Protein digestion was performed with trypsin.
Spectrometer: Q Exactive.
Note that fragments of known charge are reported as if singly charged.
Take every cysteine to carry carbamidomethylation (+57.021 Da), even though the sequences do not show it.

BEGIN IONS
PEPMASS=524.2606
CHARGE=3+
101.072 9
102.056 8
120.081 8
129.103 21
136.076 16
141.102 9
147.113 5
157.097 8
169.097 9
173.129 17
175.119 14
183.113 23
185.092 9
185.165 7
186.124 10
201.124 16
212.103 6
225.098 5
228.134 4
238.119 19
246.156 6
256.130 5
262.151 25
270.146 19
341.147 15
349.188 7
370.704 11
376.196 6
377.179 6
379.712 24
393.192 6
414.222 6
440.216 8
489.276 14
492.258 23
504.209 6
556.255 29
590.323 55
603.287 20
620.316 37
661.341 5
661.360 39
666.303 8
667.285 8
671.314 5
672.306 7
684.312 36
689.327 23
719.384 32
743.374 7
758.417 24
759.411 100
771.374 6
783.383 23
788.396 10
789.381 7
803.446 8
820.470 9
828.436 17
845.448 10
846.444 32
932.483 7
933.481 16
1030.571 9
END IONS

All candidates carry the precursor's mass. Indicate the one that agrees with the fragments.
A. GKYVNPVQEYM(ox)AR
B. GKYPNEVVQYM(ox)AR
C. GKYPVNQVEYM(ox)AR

Option B. b and y ions that find a matching peak: 8 for A, 10 for B and 6 for C.

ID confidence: high, 99%
What each peak is:
Q immonium: 101.07
E immonium: 102.06
Y immonium: 136.08
b2-NH3: 169.10
y1: 175.12
b2: 186.12
y2: 246.16
int. PNE: 341.15
b3: 349.19
y3: 393.19
int. PNEV: 440.22
y4-CH4SO: 492.26
int. YPNE: 504.21
y4: 556.26
y10-NH3++: 603.29
y5-CH4SO: 620.32
y5-NH3: 667.29
b6-H2O: 671.31
b6-NH3: 672.31
y5: 684.31
b6: 689.33
y6-CH4SO: 719.38
b7-NH3: 771.37
y6: 783.38
b7: 788.40